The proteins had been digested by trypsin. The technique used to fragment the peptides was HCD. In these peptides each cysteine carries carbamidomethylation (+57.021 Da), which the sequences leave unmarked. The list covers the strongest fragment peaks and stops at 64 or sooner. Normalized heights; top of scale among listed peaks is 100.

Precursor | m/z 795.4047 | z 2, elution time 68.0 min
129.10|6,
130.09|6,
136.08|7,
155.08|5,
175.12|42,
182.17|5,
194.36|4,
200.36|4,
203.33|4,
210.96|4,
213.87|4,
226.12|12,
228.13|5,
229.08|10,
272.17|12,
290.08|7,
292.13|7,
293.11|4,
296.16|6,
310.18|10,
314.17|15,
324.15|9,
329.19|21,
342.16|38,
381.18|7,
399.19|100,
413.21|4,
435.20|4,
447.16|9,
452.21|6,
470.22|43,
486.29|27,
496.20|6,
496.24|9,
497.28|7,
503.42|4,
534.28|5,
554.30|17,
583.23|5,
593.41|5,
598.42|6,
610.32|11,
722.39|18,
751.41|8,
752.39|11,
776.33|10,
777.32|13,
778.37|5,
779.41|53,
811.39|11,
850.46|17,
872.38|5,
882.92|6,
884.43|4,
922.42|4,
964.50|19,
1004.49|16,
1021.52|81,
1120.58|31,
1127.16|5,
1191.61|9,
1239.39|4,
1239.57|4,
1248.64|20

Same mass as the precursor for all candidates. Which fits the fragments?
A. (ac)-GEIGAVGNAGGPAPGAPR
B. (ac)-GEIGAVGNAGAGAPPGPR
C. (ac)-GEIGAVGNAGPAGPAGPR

It's C: (ac)-GEIGAVGNAGPAGPAGPR.

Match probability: 99%
Marked peaks: 175.12 y1; 272.17 y2; 329.19 y3; 497.28 y5; 554.30 y6; 722.39 y8; 779.41 y9; 850.46 y10; 964.50 y11; 1021.52 y12; 1120.58 y13; 1191.61 y14; 1248.64 y15; 229.08 b2; 342.16 b3; 399.19 b4; 470.22 b5; 811.39 b9; 1004.49 y12-NH3; 324.15 b3-H2O; 381.18 b4-H2O; 452.21 b5-H2O; 314.17 a3; 155.08 int(GP); 226.12 int(AGP); 228.13 int(GAV)